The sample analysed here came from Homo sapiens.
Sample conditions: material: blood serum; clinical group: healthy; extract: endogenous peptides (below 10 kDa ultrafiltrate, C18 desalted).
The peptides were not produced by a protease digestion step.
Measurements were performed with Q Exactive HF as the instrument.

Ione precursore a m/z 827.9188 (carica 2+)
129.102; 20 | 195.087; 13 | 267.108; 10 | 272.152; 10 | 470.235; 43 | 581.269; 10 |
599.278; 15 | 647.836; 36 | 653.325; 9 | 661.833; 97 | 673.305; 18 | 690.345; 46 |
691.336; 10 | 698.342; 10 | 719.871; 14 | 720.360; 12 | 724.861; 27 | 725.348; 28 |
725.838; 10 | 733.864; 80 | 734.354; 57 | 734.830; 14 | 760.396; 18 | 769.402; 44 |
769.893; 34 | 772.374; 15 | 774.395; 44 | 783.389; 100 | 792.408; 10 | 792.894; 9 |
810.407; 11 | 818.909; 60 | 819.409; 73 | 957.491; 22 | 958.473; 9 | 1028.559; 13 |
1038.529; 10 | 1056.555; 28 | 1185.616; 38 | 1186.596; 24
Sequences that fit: {"[Gln->pyro-Glu]-QQYNRVGKVEHGSVA": "99%"}
Calculated monoisotopic mass: 1653.8223 Da
Precursor mass error: +0.4 ppm
Bond coverage: 9 of 14
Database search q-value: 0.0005
Protein: Talin-1 (TLN1, Q9Y490)
Assigned peaks:
  470.235 y5
  599.278 y6 +E
  698.342 y7 +V
  673.305 b5
  772.374 b6 +V
  957.491 b8 +GK
  1056.555 b9 +V
  661.833 b11 2+ +EH
  690.345 b12 2+ +G
  733.864 b13 2+ +S
  783.389 b14 2+ +V
  581.269 y6-H2O
  653.325 b11-NH3 2+
  724.861 b13-H2O 2+
  725.348 b13-NH3 2+
  774.395 b14-H2O 2+
  1028.559 a9
  818.909 parent-H2O 2+
  819.409 parent-NH3 2+
  195.087 internal HG
  267.108 internal EH